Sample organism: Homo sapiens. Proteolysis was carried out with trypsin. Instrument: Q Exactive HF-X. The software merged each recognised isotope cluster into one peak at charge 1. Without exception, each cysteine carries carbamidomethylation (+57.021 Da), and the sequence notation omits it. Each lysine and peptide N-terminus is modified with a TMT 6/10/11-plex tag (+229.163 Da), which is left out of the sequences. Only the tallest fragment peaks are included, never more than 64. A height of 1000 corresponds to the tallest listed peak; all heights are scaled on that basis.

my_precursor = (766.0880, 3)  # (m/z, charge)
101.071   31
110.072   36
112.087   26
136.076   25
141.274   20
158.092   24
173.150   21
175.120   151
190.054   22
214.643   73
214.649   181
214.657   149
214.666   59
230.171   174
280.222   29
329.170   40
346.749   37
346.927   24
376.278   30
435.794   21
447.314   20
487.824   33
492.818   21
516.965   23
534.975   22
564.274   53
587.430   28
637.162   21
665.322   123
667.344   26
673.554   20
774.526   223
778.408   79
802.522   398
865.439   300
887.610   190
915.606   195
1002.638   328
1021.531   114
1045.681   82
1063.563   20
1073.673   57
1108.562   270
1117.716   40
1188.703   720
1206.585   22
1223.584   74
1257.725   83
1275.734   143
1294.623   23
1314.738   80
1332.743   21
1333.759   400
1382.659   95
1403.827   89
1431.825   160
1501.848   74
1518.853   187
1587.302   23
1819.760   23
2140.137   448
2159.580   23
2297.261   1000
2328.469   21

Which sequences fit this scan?
#1 KSQISADSGVSLTSSSQR [very strong, 99%]

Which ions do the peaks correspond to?
101.071	immonium Q
112.087	immonium R-NH3
158.092	y1-NH3
175.120	y1
230.171	tag ion
492.818	b5-H2O 2+
564.274	y5
587.430	b1
665.322	y6
774.526	a3
778.408	y7
802.522	b3
865.439	y8
887.610	a4
915.606	b4
1002.638	b5
1021.531	y10
1045.681	a6
1073.673	b6
1108.562	y11
1188.703	b7
1223.584	y12
1257.725	b8-H2O
1275.734	b8
1294.623	y13
1314.738	b9-H2O
1403.827	a10
1431.825	b10
1518.853	b11